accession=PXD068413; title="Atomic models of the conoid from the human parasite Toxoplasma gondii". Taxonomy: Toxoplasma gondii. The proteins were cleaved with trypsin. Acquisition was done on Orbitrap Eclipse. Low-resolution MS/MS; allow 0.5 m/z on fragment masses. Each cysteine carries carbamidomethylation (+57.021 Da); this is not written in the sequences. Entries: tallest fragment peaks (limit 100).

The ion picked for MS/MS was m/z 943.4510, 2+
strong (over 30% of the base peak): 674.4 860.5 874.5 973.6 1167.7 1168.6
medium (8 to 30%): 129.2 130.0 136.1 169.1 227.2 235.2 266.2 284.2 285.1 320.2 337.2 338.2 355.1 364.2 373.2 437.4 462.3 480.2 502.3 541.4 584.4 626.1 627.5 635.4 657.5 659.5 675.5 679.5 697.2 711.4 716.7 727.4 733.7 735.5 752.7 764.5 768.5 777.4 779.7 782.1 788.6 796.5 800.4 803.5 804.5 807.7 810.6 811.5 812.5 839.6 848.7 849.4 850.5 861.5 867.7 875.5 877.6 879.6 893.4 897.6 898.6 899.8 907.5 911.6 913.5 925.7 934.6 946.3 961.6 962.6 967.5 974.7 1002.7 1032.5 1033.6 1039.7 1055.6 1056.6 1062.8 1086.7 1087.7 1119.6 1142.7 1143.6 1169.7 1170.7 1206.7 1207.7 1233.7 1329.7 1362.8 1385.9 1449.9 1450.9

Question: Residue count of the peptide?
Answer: 17 residues.

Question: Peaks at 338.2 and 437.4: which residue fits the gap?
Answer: Gap of 99.2 observed, consistent with residue mass 99.1 for valine (V).

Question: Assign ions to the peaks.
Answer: imm(Y) at 136.1, b3-H2O at 320.2, b3 at 338.2, b4 at 437.4, y4 at 462.3, b6-H2O at 635.4, y6 at 674.4, y6 iso1 at 675.5, b7 at 800.4, y7 at 803.5, y7 iso1 at 804.5, y8 at 860.5, y8 iso1 at 861.5, b8 at 913.5, precursor-H2O(2+) at 934.6, y9 at 973.6, y9 iso1 at 974.7, y10 at 1086.7, y10 iso1 at 1087.7, y11 at 1233.7, y12 at 1362.8, y13 at 1449.9, y13 iso1 at 1450.9

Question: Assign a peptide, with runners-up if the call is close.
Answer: {"SSYVSEM[Oxidation]ILGEPDSTVR": 0.99}

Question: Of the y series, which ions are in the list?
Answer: y4, y6, y7, y8, y9, y10, y11, y12 and y13.

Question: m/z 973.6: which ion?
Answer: At m/z 973.6 the ion is y9, which denotes the last 9 residues (LGEPDSTVR), charge 1+.